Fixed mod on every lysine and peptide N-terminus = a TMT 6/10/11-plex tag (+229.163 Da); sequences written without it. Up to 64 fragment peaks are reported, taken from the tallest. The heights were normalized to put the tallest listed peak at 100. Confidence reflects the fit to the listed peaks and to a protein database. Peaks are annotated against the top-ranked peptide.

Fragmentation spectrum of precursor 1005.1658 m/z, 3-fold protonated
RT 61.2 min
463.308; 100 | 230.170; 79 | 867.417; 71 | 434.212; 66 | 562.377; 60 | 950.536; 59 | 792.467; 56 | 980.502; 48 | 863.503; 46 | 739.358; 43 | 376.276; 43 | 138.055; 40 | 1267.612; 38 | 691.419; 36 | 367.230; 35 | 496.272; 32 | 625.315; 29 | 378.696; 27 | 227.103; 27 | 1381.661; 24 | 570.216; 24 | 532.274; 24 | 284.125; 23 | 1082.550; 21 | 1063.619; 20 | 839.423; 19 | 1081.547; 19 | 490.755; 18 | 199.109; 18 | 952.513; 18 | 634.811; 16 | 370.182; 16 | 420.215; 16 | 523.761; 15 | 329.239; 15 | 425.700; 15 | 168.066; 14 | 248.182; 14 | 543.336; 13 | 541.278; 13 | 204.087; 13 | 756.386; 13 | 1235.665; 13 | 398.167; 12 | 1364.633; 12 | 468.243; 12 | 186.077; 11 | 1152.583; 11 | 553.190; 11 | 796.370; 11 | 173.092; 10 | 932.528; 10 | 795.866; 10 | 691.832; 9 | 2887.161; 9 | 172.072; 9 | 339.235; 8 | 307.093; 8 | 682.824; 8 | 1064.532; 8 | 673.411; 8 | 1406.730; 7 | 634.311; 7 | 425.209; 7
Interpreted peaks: 376.276 -> y1 +K | 463.308 -> y2 +S | 562.377 -> y3 +V | 691.419 -> y4 +E | 792.467 -> y5 +T | 863.503 -> y6 +A | 950.536 -> y7 +S | 1063.619 -> y8 +L | 1235.665 -> y10 +GD | 1406.730 -> y12 +GN | 367.230 -> b1 +H | 496.272 -> b2 +E | 625.315 -> b3 +E | 739.358 -> b4 +N | 370.182 -> b4^2 | 867.417 -> b5 +Q | 434.212 -> b5^2 | 980.502 -> b6 +L | 490.755 -> b6^2 | 1081.547 -> b7 +T | 541.278 -> b7^2 | 1152.583 -> b8 +A | 1267.612 -> b9 +D | 634.311 -> b9^2 | 1381.661 -> b10 +N | 673.411 -> y4-H2O | 932.528 -> y7-H2O | 425.209 -> b5-H2O^2 | 425.700 -> b5-NH3^2 | 532.274 -> b7-H2O^2 | 1364.633 -> b10-NH3 | 682.824 -> b10-NH3^2 | 795.866 -> b12-NH3^2 | 339.235 -> a1 | 839.423 -> a5 | 172.072 -> int. GN | 173.092 -> int. TA | 199.109 -> int. PE-CO | 227.103 -> int. PE | 284.125 -> int. PEG | 398.167 -> int. ADNP | 570.216 -> int. PEGNGD | 230.170 -> whole tag | 796.370 -> b12-NH3^2 isotope | 1082.550 -> b7 isotope
Candidate peptides:
1. HEENQLTADNPEGNGDLSATEVSK (99%)
Modifications: only the fixed ones | Molecular formula: C119[13C]8H203N33[15N]2O49 | Calculated mass: 3012.4678 Da | Error: +2.6 ppm | Cleavages seen: 20 of 23 | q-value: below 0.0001 | Species: Homo sapiens | Stretches of unproven order: P11-E12, G13-N14, G15-D16

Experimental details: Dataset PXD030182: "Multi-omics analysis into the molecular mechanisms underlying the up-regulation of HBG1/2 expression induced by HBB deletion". The sample under study is from Homo sapiens. FASP trypsin digestion, 6-plex TMT labelling, HPLC peptide fractionation, TiO2 phosphopeptide enrichment; nano-LC (EASY-nLC 1000) C18 gradient with formic acid/acetonitrile, Orbitrap Exploris 480, DDA top-15 HCD. Experimental condition: strain: HUDEP2; material: cells; mixed conditions: wild type and HBB knockout. enzyme=trypsin. Fragmentation was carried out by HCD.